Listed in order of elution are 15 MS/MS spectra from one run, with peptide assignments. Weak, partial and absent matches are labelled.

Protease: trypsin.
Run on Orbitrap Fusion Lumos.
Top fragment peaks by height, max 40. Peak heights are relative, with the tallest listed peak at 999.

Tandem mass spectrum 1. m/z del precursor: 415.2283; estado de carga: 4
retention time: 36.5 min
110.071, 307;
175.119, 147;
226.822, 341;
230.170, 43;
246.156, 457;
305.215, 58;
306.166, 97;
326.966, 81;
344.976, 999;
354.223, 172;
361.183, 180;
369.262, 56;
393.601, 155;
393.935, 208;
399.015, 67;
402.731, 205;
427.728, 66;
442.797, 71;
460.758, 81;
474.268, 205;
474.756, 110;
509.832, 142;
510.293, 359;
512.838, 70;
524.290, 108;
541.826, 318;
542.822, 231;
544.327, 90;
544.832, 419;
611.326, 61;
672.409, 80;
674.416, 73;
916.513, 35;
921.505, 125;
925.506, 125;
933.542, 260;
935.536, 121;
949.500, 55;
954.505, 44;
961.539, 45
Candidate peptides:
1. (tmtpro)-VERN(deam)GSVHIDAR - 98%
Assignments: 110.071 -> immonium H | 175.119 -> y1 | 246.156 -> y2 | 305.215 -> cleaved tag | 306.166 -> y5²⁺ | 361.183 -> y3 | 402.731 -> b4²⁺ | 427.728 -> y8²⁺ | 474.268 -> y4 | 474.756 -> b6²⁺ | 524.290 -> b7²⁺ | 611.326 -> y5

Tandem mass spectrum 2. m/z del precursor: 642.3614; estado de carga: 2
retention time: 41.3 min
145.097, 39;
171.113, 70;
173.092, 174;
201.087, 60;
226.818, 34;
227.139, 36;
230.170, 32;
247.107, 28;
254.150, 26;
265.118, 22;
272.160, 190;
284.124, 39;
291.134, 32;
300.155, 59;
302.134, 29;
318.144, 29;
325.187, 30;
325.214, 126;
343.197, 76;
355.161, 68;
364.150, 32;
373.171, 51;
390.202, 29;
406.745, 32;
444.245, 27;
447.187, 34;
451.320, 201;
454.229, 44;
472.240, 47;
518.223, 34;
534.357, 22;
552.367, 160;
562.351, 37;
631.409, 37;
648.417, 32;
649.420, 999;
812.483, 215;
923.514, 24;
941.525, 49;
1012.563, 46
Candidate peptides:
1. TAVAEYPTK(tmtpro) - 99%
Assignments: 145.097 -> a2 | 171.113 -> AV internal | 173.092 -> b2 | 201.087 -> AE internal | 254.150 -> b3-H2O | 272.160 -> b3 | 300.155 -> VAE internal | 325.187 -> b4-H2O | 343.197 -> b4 | 364.150 -> AEY internal | 406.745 -> y4²⁺ | 444.245 -> a5 | 451.320 -> y1 | 454.229 -> b5-H2O | 472.240 -> b5 | 534.357 -> y2-H2O | 552.367 -> y2 | 631.409 -> y3-H2O | 649.420 -> y3 | 812.483 -> y4 | 923.514 -> y5-H2O | 941.525 -> y5 | 1012.563 -> y6

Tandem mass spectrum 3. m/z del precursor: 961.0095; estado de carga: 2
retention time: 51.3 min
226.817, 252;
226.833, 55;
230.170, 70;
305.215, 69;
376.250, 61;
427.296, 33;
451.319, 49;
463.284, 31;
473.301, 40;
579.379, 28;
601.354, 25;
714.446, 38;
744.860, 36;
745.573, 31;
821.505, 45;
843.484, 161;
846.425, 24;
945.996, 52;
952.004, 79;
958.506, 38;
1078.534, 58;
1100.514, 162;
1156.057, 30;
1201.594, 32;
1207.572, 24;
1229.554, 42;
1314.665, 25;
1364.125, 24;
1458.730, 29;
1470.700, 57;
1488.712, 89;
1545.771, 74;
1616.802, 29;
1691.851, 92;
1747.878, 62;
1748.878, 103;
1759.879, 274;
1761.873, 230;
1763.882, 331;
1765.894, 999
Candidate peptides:
1. (tmtpro)-ASSGLNEDEIQK(tmtpro) + a sodium ion in place of a proton (+21.982 Da) (site open) - 90%
Assignments: 305.215 -> cleaved tag | 376.250 -> b1 | 451.319 -> y1 | 463.284 -> b2 | 579.379 -> y2 | 821.505 -> y4 | 952.004 -> prec-H2O²⁺ | 958.506 -> y5 | 1100.514 -> b8 | 1201.594 -> y7 | 1229.554 -> b9 | 1314.665 -> y8 | 1458.730 -> y10 | 1470.700 -> b11 | 1545.771 -> y11

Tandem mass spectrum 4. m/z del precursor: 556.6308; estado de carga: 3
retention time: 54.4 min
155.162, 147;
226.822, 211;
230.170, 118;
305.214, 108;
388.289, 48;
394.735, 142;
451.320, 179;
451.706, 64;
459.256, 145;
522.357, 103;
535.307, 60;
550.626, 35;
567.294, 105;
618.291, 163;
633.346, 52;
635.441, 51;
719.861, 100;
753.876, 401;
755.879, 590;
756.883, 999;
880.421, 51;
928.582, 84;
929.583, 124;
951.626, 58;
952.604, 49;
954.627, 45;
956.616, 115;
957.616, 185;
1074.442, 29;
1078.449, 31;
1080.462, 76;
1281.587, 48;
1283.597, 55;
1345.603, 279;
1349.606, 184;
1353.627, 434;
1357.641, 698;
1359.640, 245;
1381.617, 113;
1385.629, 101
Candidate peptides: no reliable match

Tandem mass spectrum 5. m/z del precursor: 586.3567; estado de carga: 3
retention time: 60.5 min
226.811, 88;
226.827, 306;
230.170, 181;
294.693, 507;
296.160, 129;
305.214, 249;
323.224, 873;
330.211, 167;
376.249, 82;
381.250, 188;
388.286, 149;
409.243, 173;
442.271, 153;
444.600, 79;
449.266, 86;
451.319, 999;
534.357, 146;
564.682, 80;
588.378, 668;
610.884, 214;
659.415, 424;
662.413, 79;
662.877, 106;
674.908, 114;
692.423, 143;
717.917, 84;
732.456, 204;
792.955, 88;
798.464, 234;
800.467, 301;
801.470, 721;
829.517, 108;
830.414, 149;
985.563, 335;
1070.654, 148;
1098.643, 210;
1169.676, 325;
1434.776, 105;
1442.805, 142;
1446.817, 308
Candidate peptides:
1. (tmtpro)-ELALQS(-h2o)GLAHK(tmtpro) - 75%
2. (tmtpro)-E(-h2o)LALQSGLAHK(tmtpro) - 10%
3. something else - 15%
The fragments leave the site open.
Assignments for the leading candidate: 294.693 -> y2²⁺ | 305.214 -> cleaved tag | 330.211 -> y3²⁺ | 451.319 -> y1 | 588.378 -> y2 | 659.415 -> y3 | 829.517 -> y5 | 985.563 -> b7 | 1070.654 -> a8 | 1098.643 -> b8 | 1169.676 -> b9

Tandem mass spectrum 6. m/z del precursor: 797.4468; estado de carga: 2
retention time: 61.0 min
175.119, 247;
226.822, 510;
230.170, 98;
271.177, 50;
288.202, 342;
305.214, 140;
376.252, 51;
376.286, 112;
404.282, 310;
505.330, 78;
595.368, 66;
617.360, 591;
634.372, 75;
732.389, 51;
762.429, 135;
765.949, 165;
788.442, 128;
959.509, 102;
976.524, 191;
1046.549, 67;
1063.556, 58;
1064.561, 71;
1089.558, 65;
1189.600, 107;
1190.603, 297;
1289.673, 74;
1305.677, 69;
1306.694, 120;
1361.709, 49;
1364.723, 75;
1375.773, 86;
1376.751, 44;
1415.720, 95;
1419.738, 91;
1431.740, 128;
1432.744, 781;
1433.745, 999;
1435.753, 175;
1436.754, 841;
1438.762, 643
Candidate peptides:
1. (tmtpro)-VTEQVDSIEIR with an M+1 precursor - 99%
Assignments: 175.119 -> y1 | 271.177 -> y2-NH3 | 288.202 -> y2 | 305.214 -> cleaved tag | 376.286 -> a1 | 404.282 -> b1 | 505.330 -> b2 | 617.360 -> y5 | 634.372 -> b3 | 732.389 -> y6 | 762.429 -> b4 | 959.509 -> y8 | 976.524 -> b6 | 1063.556 -> b7 | 1064.561 -> b7 M+1 | 1189.600 -> y10 | 1190.603 -> y10 M+1 | 1305.677 -> b9

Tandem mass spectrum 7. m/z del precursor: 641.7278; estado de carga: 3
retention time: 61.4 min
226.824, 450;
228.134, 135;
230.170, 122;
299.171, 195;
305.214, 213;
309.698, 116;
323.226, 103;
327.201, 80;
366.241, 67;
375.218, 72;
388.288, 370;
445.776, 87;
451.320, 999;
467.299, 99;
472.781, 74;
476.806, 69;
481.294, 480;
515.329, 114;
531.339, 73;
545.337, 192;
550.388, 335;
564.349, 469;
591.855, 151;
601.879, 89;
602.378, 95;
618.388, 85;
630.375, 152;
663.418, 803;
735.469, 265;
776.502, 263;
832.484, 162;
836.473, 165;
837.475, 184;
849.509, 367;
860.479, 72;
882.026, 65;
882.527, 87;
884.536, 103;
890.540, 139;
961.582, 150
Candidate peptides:
1. K(tmtpro)MVINALNANVK(tmtpro) - 98%
Assignments: 228.134 -> IN internal | 299.171 -> INA internal | 305.214 -> cleaved tag | 327.201 -> VIN internal | 445.776 -> b5²⁺ | 451.320 -> y1 | 472.781 -> b6-NH3²⁺ | 481.294 -> b6²⁺ | 550.388 -> y2 | 564.349 -> b2 | 630.375 -> b9²⁺ | 663.418 -> b3 | 735.469 -> y4 | 776.502 -> b4 | 832.484 -> y5-NH3 | 849.509 -> y5 | 890.540 -> b5 | 961.582 -> b6

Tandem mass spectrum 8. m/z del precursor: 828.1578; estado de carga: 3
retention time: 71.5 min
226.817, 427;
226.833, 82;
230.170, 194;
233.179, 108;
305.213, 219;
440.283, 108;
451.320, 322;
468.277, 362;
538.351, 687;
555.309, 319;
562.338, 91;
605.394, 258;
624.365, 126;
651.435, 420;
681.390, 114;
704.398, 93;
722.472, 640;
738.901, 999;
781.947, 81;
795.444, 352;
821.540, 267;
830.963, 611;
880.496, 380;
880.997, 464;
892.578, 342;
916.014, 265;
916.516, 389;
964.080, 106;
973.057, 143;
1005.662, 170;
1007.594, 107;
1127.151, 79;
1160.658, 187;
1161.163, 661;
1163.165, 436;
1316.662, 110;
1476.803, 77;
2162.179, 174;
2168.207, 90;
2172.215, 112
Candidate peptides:
1. (tmtpro)-YSPYK(tmtpro)NDIAVAISK(tmtpro) with an M+1 precursor - 99%
Assignments: 305.213 -> cleaved tag | 440.283 -> a1 | 451.320 -> y1 | 468.277 -> b1 | 538.351 -> y2 | 555.309 -> b2 | 624.365 -> b5²⁺ | 651.435 -> y3 | 681.390 -> b6²⁺ | 722.472 -> y4 | 738.901 -> b7²⁺ | 795.444 -> b8²⁺ | 821.540 -> y5 | 830.963 -> b9²⁺ | 880.496 -> b10²⁺ | 880.997 -> b10²⁺ M+1 | 892.578 -> y6 | 916.014 -> b11²⁺ | 916.516 -> b11²⁺ M+1 | 964.080 -> y12²⁺ | 1005.662 -> y7 | 1007.594 -> y13²⁺ | 1476.803 -> b7

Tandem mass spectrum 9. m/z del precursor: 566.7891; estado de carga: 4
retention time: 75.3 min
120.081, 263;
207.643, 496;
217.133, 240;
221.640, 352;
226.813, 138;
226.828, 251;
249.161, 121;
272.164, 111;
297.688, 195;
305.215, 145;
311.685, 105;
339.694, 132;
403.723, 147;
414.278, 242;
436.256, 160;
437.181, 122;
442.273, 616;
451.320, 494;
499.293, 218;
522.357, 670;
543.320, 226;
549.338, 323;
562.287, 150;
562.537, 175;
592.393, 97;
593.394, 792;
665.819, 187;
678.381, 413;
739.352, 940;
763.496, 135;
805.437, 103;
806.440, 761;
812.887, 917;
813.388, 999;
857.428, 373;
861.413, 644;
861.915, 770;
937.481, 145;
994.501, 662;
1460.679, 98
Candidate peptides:
1. (tmtpro)-HTPFFN(-nh3)GYRPQFYFR - 35%
2. something else - 65%
Assignments: 120.081 -> immonium F | 221.640 -> b1²⁺ | 272.164 -> b2²⁺ | 305.215 -> cleaved tag | 311.685 -> b3-H2O²⁺ | 414.278 -> a1 | 442.273 -> b1 | 543.320 -> b2 | 562.287 -> prec-H2O⁴⁺ | 562.537 -> prec-NH3⁴⁺ | 665.819 -> y10²⁺ | 739.352 -> y11²⁺ | 812.887 -> y12²⁺ | 813.388 -> y12²⁺ M+1 | 857.428 -> y6 | 861.413 -> y13²⁺ | 861.915 -> y13²⁺ M+1 | 1460.679 -> y11-NH3

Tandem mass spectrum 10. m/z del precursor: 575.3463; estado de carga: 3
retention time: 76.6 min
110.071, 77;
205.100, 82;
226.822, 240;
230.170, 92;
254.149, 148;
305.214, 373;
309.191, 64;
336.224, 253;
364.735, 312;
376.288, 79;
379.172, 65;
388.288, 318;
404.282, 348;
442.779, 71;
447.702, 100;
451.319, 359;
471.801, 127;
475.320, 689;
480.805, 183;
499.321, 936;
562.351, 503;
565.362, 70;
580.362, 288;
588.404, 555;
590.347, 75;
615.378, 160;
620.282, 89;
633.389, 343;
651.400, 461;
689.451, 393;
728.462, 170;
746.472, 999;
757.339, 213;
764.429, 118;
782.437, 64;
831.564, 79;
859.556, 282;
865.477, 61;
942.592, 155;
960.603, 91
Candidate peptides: unknown

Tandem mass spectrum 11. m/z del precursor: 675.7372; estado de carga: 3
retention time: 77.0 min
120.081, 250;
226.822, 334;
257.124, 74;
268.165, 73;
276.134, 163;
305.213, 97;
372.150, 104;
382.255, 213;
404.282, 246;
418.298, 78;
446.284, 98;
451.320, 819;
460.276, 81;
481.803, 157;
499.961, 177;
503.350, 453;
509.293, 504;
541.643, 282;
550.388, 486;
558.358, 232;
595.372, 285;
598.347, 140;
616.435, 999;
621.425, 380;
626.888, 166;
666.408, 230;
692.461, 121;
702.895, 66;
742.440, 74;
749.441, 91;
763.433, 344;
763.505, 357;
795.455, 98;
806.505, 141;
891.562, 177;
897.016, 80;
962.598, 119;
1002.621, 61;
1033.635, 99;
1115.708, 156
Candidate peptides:
1. (tmtpro)-VVLFQAAN(deam)ANAAVK(tmtpro) - 95%
Assignments: 120.081 -> immonium F | 257.124 -> ANA internal | 276.134 -> FQ internal | 305.213 -> cleaved tag | 372.150 -> AN(deam)AN internal | 404.282 -> b1 | 451.320 -> y1 | 503.350 -> b2 | 550.388 -> y2 | 616.435 -> b3 | 621.425 -> y3 | 692.461 -> y4 | 763.505 -> b4 | 806.505 -> y5 | 891.562 -> b5 | 962.598 -> b6 | 1033.635 -> b7

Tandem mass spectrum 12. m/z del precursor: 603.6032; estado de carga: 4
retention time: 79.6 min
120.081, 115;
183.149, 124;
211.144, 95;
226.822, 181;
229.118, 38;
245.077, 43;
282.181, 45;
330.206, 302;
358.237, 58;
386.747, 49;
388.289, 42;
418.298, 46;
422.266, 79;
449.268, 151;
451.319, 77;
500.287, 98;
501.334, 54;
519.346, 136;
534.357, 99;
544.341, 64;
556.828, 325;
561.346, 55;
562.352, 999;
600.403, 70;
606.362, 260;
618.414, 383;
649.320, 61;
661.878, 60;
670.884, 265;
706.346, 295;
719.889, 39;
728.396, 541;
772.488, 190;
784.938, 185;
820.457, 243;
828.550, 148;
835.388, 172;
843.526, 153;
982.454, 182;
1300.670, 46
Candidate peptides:
1. (tmtpro)-GSLPIALDEVITD(-h2o)GHK(tmtpro)R - 45%
2. (tmtpro)-GSLPIALDEVIT(-h2o)DGHK(tmtpro)R - 45%
3. something else - 10%
The fragments leave the site open.
Assignments for the leading candidate: 183.149 -> LP-CO internal | 211.144 -> LP internal | 229.118 -> LD internal | 245.077 -> DE internal | 282.181 -> PIA internal | 449.268 -> b2 | 500.287 -> y6²⁺ | 534.357 -> a3 | 544.341 -> b3-H2O | 556.828 -> y7²⁺ | 562.352 -> b3 | 606.362 -> y8²⁺ | 661.878 -> y9-H2O²⁺ | 670.884 -> y9²⁺ | 719.889 -> y10-NH3²⁺ | 728.396 -> y10²⁺ | 772.488 -> b5 | 784.938 -> y11²⁺ | 820.457 -> y12²⁺ | 843.526 -> b6

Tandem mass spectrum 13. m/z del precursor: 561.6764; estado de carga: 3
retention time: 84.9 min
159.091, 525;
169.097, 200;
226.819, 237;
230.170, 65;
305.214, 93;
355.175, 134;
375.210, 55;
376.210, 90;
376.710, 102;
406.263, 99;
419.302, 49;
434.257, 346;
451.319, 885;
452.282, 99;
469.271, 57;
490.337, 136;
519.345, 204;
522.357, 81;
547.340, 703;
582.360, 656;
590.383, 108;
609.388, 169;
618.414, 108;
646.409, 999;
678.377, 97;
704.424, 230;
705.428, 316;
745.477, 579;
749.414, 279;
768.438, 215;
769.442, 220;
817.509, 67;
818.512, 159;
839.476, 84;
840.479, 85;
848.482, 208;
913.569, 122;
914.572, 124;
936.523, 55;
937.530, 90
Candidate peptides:
1. (tmtpro)-ELVVPAWMK(tmtpro) with an M+2 precursor - 90%
Assignments: 159.091 -> immonium W | 169.097 -> PA internal | 305.214 -> cleaved tag | 355.175 -> PAW internal | 376.210 -> y3-NH3²⁺ | 376.710 -> y3-NH3²⁺ M+1 | 406.263 -> a1 | 434.257 -> b1 | 451.319 -> y1 | 519.345 -> a2 | 547.340 -> b2 | 582.360 -> y2 | 618.414 -> a3 | 646.409 -> b3 | 745.477 -> b4 | 768.438 -> y3 | 769.442 -> y3 M+1 | 839.476 -> y4 | 840.479 -> y4 M+1 | 913.569 -> b6 | 914.572 -> b6 M+1 | 936.523 -> y5 | 937.530 -> y5 M+1

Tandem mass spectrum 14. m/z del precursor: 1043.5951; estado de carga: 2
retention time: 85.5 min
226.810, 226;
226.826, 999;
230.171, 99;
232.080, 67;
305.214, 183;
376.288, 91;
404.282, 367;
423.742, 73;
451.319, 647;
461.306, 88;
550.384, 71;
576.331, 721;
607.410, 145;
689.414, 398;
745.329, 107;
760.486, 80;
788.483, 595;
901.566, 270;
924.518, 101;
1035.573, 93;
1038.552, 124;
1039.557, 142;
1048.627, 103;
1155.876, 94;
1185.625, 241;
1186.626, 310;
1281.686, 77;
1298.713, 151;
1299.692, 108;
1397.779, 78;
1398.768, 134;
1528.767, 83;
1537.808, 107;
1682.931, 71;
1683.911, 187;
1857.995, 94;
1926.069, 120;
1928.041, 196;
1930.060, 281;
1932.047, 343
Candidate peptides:
1. (tmtpro)-VGDIVIFND(-h2o)GYGVK(tmtpro) - 85%
2. something else - 15%
Assignments: 305.214 -> cleaved tag | 376.288 -> a1 | 404.282 -> b1 | 451.319 -> y1 | 461.306 -> b2 | 550.384 -> y2 | 576.331 -> b3 | 607.410 -> y3 | 689.414 -> b4 | 760.486 -> a5 | 788.483 -> b5 | 901.566 -> b6 | 924.518 -> y6 | 1038.552 -> y7 | 1039.557 -> y7 M+1 | 1048.627 -> b7 | 1185.625 -> y8 | 1186.626 -> y8 M+1 | 1281.686 -> y9-NH3 | 1298.713 -> y9 | 1299.692 -> b10-NH3 | 1397.779 -> y10

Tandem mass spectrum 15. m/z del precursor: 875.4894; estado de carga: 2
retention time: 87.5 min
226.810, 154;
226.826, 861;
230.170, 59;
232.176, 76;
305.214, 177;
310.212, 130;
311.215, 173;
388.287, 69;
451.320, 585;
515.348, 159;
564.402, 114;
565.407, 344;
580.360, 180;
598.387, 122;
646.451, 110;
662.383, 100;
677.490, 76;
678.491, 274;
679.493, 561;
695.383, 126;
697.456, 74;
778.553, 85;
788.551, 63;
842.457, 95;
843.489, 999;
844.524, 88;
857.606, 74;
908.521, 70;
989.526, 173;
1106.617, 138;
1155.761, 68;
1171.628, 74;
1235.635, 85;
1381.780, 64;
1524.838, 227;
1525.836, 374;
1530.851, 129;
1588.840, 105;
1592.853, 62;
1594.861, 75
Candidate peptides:
1. (tmtpro)-PLM(ox)VFFDEK(tmtpro) - 99%
Assignments: 305.214 -> cleaved tag | 451.320 -> y1 | 515.348 -> b2 | 580.360 -> y2 | 598.387 -> b3-CH4SO | 662.383 -> b3 | 695.383 -> y3 | 697.456 -> b4-CH4SO | 842.457 -> y4 | 843.489 -> prec-CH4SO²⁺ | 844.524 -> b5-CH4SO | 908.521 -> b5 | 989.526 -> y5 | 1106.617 -> b7-CH4SO | 1171.628 -> y7-CH4SO | 1235.635 -> y7